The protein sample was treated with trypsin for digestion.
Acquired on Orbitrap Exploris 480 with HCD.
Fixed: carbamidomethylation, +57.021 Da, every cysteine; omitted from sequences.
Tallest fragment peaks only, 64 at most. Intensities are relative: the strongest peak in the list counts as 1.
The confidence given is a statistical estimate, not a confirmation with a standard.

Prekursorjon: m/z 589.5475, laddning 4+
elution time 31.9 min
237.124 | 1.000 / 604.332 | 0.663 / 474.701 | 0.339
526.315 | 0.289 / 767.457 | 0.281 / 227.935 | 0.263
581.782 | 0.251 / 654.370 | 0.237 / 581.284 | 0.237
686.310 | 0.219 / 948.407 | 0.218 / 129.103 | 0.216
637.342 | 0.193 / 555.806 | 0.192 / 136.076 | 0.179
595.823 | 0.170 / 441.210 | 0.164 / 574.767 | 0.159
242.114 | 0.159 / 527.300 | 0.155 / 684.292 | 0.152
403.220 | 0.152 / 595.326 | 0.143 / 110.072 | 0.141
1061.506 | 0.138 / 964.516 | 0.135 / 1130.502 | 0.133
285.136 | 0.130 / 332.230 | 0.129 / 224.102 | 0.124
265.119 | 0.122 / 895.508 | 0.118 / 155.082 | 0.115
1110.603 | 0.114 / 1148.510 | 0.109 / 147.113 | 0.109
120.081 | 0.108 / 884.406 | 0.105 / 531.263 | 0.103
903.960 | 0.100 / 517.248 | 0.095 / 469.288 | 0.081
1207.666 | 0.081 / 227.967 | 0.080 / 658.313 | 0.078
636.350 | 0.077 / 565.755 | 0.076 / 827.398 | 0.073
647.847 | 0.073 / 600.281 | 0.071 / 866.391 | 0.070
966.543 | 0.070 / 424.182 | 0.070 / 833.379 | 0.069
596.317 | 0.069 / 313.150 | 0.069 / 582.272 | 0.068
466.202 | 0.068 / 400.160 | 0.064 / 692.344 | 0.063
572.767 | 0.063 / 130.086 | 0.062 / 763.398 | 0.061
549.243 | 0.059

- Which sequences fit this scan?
  TYFHHFDLSPGSAQIQGHGKK
Confidence: 0.99
Runners-up: none in contention

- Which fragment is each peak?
  - y(1) +K, 147.113
- y(3) +GK, 332.230
- y(4) +H, 469.288
- y(5) +G, 526.315
- y(6) +Q, 654.370
- y(7) +I, 767.457
- y(8) +Q, 895.508
- y(9) +A, 966.543
- y(10)^2 +S, 527.300
- y(11) +G, 1110.603
- y(11)^2, 555.806
- y(12) +P, 1207.666
- y(12)^2, 604.332
- y(12)^3, 403.220
- y(13)^2 +S, 647.847
- y(17)^2, 903.960
- b(2) +TY, 265.119
- b(4) +FH, 549.243
- b(5) +H, 686.310
- b(6) +F, 833.379
- b(7) +D, 948.407
- b(7)^2, 474.701
- b(9) +LS, 1148.510
- b(9)^2, 574.767
- y(1)-H2O, 129.103
- y(1)-NH3, 130.086
- y(6)-NH3, 637.342
- y(12)-H2O^2, 595.326
- y(12)-NH3^2, 595.823
- b(9)-H2O, 1130.502
- b(9)-H2O^2, 565.755
- a(2), 237.124
- a(5), 658.313
- internal PG, 155.082
- internal SPG-H2O, 224.102
- internal SPG, 242.114
- internal FH, 285.136
- internal PGSA, 313.150
- internal HFD, 400.160
- internal PGSAQ, 441.210
- imm(H), 110.072
- imm(F), 120.081
- imm(Y), 136.076

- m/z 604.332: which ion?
  At m/z 604.332 the ion is y(12)^2, which denotes the last 12 residues (PGSAQIQGHGKK), charge 2+.